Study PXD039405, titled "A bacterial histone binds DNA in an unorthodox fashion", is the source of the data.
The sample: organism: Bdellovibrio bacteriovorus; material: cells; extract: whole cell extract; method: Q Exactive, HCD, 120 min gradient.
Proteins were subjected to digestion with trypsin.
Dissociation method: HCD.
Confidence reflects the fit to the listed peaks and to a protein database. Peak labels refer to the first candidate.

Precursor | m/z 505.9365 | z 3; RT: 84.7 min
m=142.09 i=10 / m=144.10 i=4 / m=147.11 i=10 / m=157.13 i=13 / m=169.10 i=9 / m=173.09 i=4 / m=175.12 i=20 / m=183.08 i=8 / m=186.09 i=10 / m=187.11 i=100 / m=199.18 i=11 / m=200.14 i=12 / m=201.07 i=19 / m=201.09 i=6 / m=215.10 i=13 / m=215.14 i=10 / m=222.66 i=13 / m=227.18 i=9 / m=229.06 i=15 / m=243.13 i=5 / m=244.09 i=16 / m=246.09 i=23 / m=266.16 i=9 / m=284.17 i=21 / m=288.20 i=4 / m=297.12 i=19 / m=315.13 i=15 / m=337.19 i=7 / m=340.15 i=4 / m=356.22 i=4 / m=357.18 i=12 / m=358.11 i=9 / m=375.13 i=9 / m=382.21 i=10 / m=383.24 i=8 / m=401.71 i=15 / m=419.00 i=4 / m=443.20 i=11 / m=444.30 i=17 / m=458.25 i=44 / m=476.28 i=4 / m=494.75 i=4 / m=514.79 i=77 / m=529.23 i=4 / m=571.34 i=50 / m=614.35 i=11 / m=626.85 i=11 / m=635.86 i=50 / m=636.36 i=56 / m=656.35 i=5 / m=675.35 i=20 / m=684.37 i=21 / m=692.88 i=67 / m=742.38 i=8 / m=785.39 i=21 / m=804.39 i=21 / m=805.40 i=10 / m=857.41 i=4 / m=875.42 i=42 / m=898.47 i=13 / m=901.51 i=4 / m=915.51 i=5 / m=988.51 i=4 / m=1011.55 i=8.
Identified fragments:
ion	m/z
y1+	175.12
y2+	288.20
y3+	444.30
y3++	222.66
y5++	337.19
y6++	401.71
y7+	915.51
y7++	458.25
y8++	514.79
y9++	571.34
y10++	635.86
y11++	692.88
b2+	246.09
b3+	375.13
y5-NH3+	656.35
y6-NH3+	785.39
y7-NH3+	898.47
y10-H2O++	626.85
y11-NH3++	684.37
b2-NH3+	229.06
b3-NH3+	358.11
int. LL-CO	199.18
int. EL-CO	215.14
int. LL	227.18
int. EL	243.13
int. NE	244.09
int. ELL	356.22
int. NEL	357.18
y10++ isotope	636.36
Best match: MNELLIENDRLR
Match confidence: 95%
Runners-up: n/a
Modifications: none
Cleavages seen: 10 of 11
Precursor neutral mass: 1514.788 Da
Residues the ladder does not order: N8-D9